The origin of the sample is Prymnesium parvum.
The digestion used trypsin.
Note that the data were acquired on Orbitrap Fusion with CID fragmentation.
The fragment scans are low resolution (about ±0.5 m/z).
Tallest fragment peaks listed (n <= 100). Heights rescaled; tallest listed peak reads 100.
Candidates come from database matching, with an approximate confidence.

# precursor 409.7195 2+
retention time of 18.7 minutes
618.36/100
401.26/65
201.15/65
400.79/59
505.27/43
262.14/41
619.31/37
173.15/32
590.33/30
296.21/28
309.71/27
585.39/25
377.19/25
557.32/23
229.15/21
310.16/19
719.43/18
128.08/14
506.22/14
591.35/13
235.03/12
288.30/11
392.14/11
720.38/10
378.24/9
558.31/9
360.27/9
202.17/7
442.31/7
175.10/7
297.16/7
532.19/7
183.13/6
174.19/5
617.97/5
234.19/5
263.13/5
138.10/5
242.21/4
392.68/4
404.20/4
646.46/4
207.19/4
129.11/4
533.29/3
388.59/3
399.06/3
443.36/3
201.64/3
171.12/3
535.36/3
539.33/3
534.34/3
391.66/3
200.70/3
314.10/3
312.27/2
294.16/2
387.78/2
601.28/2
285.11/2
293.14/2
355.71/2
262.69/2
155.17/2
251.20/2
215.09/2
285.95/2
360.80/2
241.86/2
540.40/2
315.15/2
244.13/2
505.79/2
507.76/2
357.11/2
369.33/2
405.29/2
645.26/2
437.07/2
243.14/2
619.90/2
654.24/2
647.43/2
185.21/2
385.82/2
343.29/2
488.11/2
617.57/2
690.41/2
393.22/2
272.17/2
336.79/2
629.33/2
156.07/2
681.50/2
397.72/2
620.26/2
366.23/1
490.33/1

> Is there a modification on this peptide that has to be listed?
Modifications to report: none.

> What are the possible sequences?
VTIQDSR
Chance of being right: 0.99

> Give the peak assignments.
a2 173.15 | y1 175.10 | b2-H2O 183.13 | b2 201.15 | y2 262.14 | b3-H2O 296.21 | y5++ 309.71 | y6++ or y3-NH3 360.27 | y3 377.19 | precursor-H2O++ 400.79 | b4 442.31 | y4 505.27 | b5-H2O 539.33 | b5 557.32 | b5 isotope 558.31 | y5-NH3 601.28 | y5 618.36 | y5 isotope 619.31 | y6 719.43 | y6 isotope 720.38

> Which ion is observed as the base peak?
The peak at m/z 618.36 is y5: the last 5 residues (IQDSR), charge 1+.

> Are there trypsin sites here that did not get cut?
No, none.

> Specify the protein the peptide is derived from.
Small nuclear ribonucleoprotein-associated protein (AB1Y20_003602, A0AB34J7A5), residues 25 to 31.

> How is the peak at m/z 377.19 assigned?
m/z 377.19 corresponds to y3, i.e. the last 3 residues (DSR), charge 1+.